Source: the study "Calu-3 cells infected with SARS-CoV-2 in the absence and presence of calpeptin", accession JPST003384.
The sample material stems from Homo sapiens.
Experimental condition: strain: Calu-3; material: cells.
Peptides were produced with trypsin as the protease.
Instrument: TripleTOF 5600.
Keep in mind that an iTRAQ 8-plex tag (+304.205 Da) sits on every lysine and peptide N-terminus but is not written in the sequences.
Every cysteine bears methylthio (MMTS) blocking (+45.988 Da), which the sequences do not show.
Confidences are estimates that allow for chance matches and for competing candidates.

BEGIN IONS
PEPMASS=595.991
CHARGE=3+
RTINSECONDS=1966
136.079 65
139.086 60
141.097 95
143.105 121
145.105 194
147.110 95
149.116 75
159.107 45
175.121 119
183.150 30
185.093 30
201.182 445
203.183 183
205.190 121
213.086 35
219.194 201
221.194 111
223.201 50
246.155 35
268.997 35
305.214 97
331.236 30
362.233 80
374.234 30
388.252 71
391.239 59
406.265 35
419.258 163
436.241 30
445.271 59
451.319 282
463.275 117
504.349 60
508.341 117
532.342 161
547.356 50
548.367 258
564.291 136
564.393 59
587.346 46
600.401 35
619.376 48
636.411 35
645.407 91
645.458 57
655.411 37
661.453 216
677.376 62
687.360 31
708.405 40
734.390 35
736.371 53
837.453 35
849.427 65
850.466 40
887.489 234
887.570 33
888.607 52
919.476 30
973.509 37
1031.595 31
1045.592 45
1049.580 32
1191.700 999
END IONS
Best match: SGDLGDM[+15.9949]EPLK (probable, 90%)
Modified residues: oxidation on M7
Elemental formula: C62[13C]14H128N18[15N]2O26S
Monoisotopic mass: 1784.9440 Da
Intensity explained: 15%
Bond coverage: 7 of 10
Protein: Catenin delta-1 (CTNND1, O60716)
Position in protein: 920-930
Protein's organism: Homo sapiens
Ions assigned: 451.319 y1; 564.393 y2; 661.453 y3; 331.236 y3++; 564.291 b3; 677.376 b4; 734.390 b5; 849.427 b6; 305.214 tag ion